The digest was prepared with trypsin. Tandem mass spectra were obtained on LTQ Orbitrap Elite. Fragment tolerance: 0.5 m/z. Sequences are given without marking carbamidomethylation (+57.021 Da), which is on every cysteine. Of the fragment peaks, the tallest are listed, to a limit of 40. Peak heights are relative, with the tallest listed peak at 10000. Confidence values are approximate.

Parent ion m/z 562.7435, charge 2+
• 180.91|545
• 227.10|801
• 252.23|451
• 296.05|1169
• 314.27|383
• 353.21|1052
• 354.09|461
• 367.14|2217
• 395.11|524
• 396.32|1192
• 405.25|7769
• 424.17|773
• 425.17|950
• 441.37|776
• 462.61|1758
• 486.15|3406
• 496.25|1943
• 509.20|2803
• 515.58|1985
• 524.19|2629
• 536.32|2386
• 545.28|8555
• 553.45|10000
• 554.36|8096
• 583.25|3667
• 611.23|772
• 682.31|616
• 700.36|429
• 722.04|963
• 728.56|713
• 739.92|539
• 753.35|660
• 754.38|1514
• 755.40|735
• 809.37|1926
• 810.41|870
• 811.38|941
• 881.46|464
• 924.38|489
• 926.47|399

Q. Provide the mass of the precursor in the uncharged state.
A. Taking the proton mass 1.00728 off the m/z and then multiplying by 2 gives 1123.472 Da.

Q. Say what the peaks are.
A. [(296.05, "y2 +DR[Label:13C(6)]"), (367.14, "y3 +A"), (496.25, "y4 +E"), (583.25, "y5 +S"), (809.37, "y7 +PE"), (405.25, "y7(2+)"), (924.38, "y8 +D"), (462.61, "y8(2+)"), (396.32, "y7-18(2+)"), (395.11, "b4-18"), (524.19, "b5-18"), (611.23, "b6-18"), (811.38, "b8-18"), (553.45, "precursor-18(2+)"), (810.41, "y7 isotope")]

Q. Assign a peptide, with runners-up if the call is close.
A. EADPESEADR[Label:13C(6)]
Probability: 99%

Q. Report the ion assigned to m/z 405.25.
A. m/z 405.25 represents y7(2+), namely the last 7 residues (PESEADR), charge 2+.

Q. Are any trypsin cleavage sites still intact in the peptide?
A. Missed cleavages: none.

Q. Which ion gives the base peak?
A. Ion precursor-18(2+) is the peak at m/z 553.45: the whole peptide after loss of water.